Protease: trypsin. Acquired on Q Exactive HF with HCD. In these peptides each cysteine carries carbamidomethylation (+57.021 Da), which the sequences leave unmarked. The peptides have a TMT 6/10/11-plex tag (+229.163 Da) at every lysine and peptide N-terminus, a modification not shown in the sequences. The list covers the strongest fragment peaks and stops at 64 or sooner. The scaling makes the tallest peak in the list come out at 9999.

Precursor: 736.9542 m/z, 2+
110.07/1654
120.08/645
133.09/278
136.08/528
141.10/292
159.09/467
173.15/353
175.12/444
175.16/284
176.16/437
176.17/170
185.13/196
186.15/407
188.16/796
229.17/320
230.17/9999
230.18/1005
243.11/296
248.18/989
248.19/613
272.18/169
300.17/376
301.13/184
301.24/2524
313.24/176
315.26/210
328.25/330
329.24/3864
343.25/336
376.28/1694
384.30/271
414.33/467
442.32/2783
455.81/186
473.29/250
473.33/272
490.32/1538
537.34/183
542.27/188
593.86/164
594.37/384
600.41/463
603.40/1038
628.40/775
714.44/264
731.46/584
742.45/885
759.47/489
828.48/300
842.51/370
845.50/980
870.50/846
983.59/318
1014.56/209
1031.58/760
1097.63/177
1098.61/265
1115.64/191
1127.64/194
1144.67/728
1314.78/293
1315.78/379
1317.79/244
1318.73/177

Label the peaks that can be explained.
Imm-W 159.09, whole tag 230.17, int(NQ) 243.11, int(LW-CO) 272.18, int(LW) 300.17, int(WN) 301.13, a1 301.24, b1 329.24, y1 376.28, a2 414.33, b2 442.32, y2-NH3 473.29, y2 490.32, int(LWNQ) 542.27, a3 600.41, y3 603.40, b3 628.40, y4-NH3 714.44, y4 731.46, b4 742.45, y5-NH3 828.48, a5 842.51, y5 845.50, b5 870.50, b6 983.59, y6-NH3 1014.56, y6 1031.58, b7 1097.63, y7-NH3 1127.64, y7 1144.67

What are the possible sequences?
- VLWNQLNK: 0.99